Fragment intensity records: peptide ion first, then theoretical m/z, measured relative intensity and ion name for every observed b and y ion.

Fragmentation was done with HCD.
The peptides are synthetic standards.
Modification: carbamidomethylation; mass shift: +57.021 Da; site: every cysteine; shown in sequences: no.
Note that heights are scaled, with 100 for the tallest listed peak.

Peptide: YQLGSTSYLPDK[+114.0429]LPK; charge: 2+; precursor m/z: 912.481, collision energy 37
292.129 ... 100 = b(2)+
811.467 ... 81 = y(6)+
244.166 ... 40 = y(2)+
599.388 ... 22 = y(4)+
924.551 ... 17 = y(7)+
1419.748 ... 12 = y(12)+
1174.647 ... 11 = y(9)+
147.113 ... 8 = y(1)+
1087.615 ... 8 = y(8)+
357.250 ... 7 = y(3)+
405.213 ... 7 = b(3)+
1275.694 ... 7 = y(10)+
714.414 ... 4 = y(5)+
1362.726 ... 4 = y(11)+
1532.832 ... 4 = y(13)+
462.235 ... 3 = b(4)+

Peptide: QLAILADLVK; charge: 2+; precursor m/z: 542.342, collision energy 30
658.413 ... 100 = y(6)+
842.535 ... 77 = y(8)+
545.329 ... 44 = y(5)+
771.497 ... 31 = y(7)+
242.150 ... 19 = b(2)+
313.187 ... 13 = b(3)+
147.113 ... 12 = y(1)+
246.181 ... 8 = y(2)+
359.265 ... 8 = y(3)+
474.292 ... 8 = y(4)+
955.619 ... 7 = y(9)+
386.252 ... 4 = y(7)++
426.271 ... 3 = b(4)+

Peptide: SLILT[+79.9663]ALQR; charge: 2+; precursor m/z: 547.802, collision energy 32
201.123 ... 100 = b(2)+
314.207 ... 38 = b(3)+
894.481 ... 32 = y(7)+
487.299 ... 31 = y(4)+
781.397 ... 27 = y(6)+
416.262 ... 26 = y(3)+
175.119 ... 20 = y(1)+
303.178 ... 16 = y(2)+
668.313 ... 16 = y(5)+
391.202 ... 8 = y(6)++
447.744 ... 8 = y(7)++

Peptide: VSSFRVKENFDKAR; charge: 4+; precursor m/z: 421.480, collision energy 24
528.615 ... 100 = y(13)+++
499.604 ... 30 = y(12)+++
421.570 ... 7 = y(10)+++
187.108 ... 2 = b(2)+
470.593 ... 1 = y(11)+++

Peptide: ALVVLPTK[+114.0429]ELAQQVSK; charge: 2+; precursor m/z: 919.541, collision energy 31
1342.733 ... 100 = y(11)+
284.197 ... 77 = b(3)+
671.870 ... 73 = y(11)++
383.265 ... 52 = b(4)+
728.412 ... 32 = y(12)++
185.128 ... 21 = b(2)+
1455.817 ... 20 = y(12)+
902.494 ... 10 = y(8)+
496.349 ... 9 = b(5)+
234.145 ... 8 = y(2)+
660.367 ... 8 = y(6)+
589.330 ... 7 = y(5)+
773.452 ... 6 = y(7)+
1144.632 ... 6 = y(9)+
1245.680 ... 5 = y(10)+
461.272 ... 4 = y(4)+
623.344 ... 4 = y(10)++
827.480 ... 4 = y(14)++
1554.885 ... 4 = y(13)+
147.113 ... 3 = y(1)+
333.213 ... 3 = y(3)+
777.946 ... 2 = y(13)++

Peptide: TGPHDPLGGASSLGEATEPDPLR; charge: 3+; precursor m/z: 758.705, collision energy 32
385.256 ... 100 = y(3)+
597.336 ... 81 = y(5)+
1084.527 ... 55 = y(10)+
827.426 ... 43 = y(7)+
898.463 ... 32 = y(8)+
508.215 ... 22 = b(5)+
452.220 ... 21 = b(10)++
726.378 ... 21 = y(6)+
903.432 ... 21 = b(10)+
832.395 ... 16 = b(9)+
718.352 ... 14 = b(7)+
1027.505 ... 13 = y(9)+
1077.496 ... 13 = b(12)+
175.119 ... 10 = y(1)+
495.736 ... 9 = b(11)++
775.373 ... 9 = b(8)+
416.701 ... 8 = b(9)++
990.464 ... 8 = b(11)+
624.304 ... 7 = b(14)++
539.252 ... 6 = b(12)++
299.171 ... 5 = y(5)++
688.826 ... 5 = b(15)++
1190.580 ... 5 = b(13)+
1197.611 ... 5 = y(11)+
393.188 ... 4 = b(4)+
1247.601 ... 4 = b(14)+
159.076 ... 3 = b(2)+
500.283 ... 3 = y(4)+
1284.643 ... 3 = y(12)+
388.190 ... 2 = b(8)++
595.794 ... 2 = b(13)++
724.344 ... 2 = b(16)++
1376.644 ... 2 = b(15)+
359.680 ... 1 = b(7)++
1371.675 ... 1 = y(13)+
1447.681 ... 1 = b(16)+

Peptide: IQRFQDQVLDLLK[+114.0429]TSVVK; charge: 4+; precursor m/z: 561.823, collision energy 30
622.325 ... 100 = b(10)++
775.467 ... 89 = y(6)+
533.329 ... 84 = y(5)+
147.113 ... 44 = y(1)+
458.735 ... 37 = b(7)++
508.270 ... 36 = b(8)++
673.378 ... 33 = b(5)+
888.551 ... 30 = y(7)+
388.237 ... 27 = y(6)++
711.067 ... 25 = y(17)+++
916.464 ... 22 = b(7)+
1116.662 ... 22 = y(9)+
246.181 ... 21 = y(2)+
678.867 ... 21 = b(11)++
242.150 ... 20 = b(2)+
444.779 ... 20 = y(7)++
501.321 ... 20 = y(8)++
788.405 ... 20 = b(6)+
1015.532 ... 20 = b(8)+
432.282 ... 18 = y(4)+
1243.643 ... 17 = b(10)+
615.377 ... 15 = y(10)++
394.706 ... 14 = b(6)++
668.381 ... 14 = y(16)+++
545.319 ... 11 = b(4)+
558.835 ... 11 = y(9)++
1001.635 ... 10 = y(8)+
1229.746 ... 10 = y(10)+
735.409 ... 9 = b(12)++
786.454 ... 9 = y(13)++
398.251 ... 8 = b(3)+
173.128 ... 7 = y(3)++
564.812 ... 6 = b(9)++
1356.727 ... 6 = b(11)+
337.193 ... 5 = b(5)++

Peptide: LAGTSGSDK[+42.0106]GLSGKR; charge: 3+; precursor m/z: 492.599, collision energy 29
646.334 ... 100 = y(13)++
681.852 ... 56 = y(14)++
567.299 ... 43 = y(11)++
185.128 ... 25 = b(2)+
523.783 ... 21 = y(10)++
617.373 ... 20 = y(6)+
617.823 ... 16 = y(12)++
447.267 ... 11 = y(4)+
787.478 ... 10 = y(7)+
242.150 ... 7 = b(3)+
902.505 ... 7 = y(8)+
1046.559 ... 7 = y(10)+
360.235 ... 6 = y(3)+
394.243 ... 6 = y(7)++
175.119 ... 5 = y(1)+
495.272 ... 5 = y(9)++
560.352 ... 4 = y(5)+
989.537 ... 4 = y(9)+
1133.591 ... 4 = y(11)+
343.198 ... 2 = b(4)+
451.756 ... 2 = y(8)++